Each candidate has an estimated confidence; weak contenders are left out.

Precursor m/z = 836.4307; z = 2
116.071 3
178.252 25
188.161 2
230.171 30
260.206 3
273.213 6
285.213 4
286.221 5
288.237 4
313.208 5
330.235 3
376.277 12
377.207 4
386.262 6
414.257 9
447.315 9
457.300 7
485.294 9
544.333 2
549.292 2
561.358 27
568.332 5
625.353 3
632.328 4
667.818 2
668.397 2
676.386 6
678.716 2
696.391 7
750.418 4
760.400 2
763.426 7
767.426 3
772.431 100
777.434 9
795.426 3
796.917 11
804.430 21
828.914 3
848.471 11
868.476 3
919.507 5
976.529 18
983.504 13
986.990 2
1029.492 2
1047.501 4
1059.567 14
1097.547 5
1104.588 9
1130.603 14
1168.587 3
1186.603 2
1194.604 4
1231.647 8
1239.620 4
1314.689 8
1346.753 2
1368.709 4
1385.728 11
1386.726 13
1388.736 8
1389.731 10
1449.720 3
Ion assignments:
- y1, 376.277
- y2, 447.315
- y3, 561.358
- y4, 676.386
- y5, 777.434
- y6, 848.471
- y7, 919.507
- y8, 976.529
- y10, 1194.604
- b1, 377.207
- b3, 549.292
- y3-NH3, 544.333
- y5-NH3, 760.400
- y9-CH4SO, 1059.567
- y10-CH4SO, 1130.603
- y11-CH4SO, 1231.647
- b2-CH4SO, 414.257
- b3-CH4SO, 485.294
- b4-CH4SO, 632.328
- b9-CH4SO, 1047.501
- precursor-CH4SO²⁺, 804.430
- cleaved tag, 230.171
First choice: [+229.1629]-M[+15.9949]TAM[+15.9949]GAATDNAK[+229.1629] - almost certain, 99%
Chemical formula: C62[13C]8H120N16[15N]2O24S2 | Backbone bonds with an ion: 11 of 11 | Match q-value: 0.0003 | From protein: ATP synthase gamma chain (atpG, B8FZ35) | Location: 237-248 | Taxon: Desulfitobacterium hafniense | Stretches of unproven order: none

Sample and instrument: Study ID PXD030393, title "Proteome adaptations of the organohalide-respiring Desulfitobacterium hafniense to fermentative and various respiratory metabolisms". The biological source of the sample is Desulfitobacterium hafniense DCB-2. Sample conditions: strain: DCB-2; material: cells; extract: OFF-Gel peptide fraction; fraction: 05. Digestion: trypsin. Recorded with HCD fragmentation (instrument: Orbitrap Fusion Lumos).